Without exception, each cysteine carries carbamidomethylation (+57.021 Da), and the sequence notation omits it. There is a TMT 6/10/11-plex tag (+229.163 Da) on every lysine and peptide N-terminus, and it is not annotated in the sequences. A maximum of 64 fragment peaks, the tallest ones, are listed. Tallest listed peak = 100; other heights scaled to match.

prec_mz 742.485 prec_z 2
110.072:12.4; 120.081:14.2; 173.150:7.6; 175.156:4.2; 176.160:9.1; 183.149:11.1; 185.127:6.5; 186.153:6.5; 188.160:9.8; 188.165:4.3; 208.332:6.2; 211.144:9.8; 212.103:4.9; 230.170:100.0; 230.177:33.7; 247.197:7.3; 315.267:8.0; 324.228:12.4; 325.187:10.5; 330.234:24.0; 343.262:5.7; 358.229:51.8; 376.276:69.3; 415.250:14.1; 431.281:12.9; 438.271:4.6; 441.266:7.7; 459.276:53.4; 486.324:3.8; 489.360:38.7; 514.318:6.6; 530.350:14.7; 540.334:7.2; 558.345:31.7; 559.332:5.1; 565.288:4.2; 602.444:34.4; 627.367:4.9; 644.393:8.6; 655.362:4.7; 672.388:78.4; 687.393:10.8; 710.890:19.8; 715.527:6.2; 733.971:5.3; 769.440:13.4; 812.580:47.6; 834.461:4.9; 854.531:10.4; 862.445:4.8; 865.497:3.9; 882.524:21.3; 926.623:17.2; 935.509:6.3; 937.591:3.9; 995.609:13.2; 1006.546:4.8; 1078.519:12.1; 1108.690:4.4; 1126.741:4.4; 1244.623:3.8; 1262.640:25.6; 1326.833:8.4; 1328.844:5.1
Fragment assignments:
- internal-PI-28, 183.149
- internal-PI, 211.144
- internal-NP, 212.103
- intact tag, 230.170
- internal-PIL, 324.228
- internal-NPI, 325.187
- a1, 330.234
- b1, 358.229
- y1, 376.276
- a2, 431.281
- internal-NPIL, 438.271
- b2-18, 441.266
- b2, 459.276
- y2, 489.360
- a3, 530.350
- b3-18, 540.334
- b3, 558.345
- y3, 602.444
- a4, 644.393
- b4-17, 655.362
- b4, 672.388
- y4, 715.527
- precursor-17^2, 733.971
- b5, 769.440
- y5, 812.580
- a6, 854.531
- b6-17, 865.497
- b6, 882.524
- y6, 926.623
- b7, 995.609
- b8, 1108.690
- y8, 1126.741
Interpretation: QTVNPILIK (confidence 99%)
Modifications: only the fixed ones
Formula: C63[13C]8H124N14[15N]2O17
Share of listed intensity explained: 72%
Bonds covered: 8 of 8
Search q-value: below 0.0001
Organism: Homo sapiens
Residues whose order the peaks leave open: none

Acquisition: In terms of species, the sample is from Homo sapiens. Experimental condition: run type: fraction series; material: cells; fraction: 7. enzyme=trypsin. These are HCD spectra acquired on Q Exactive HF.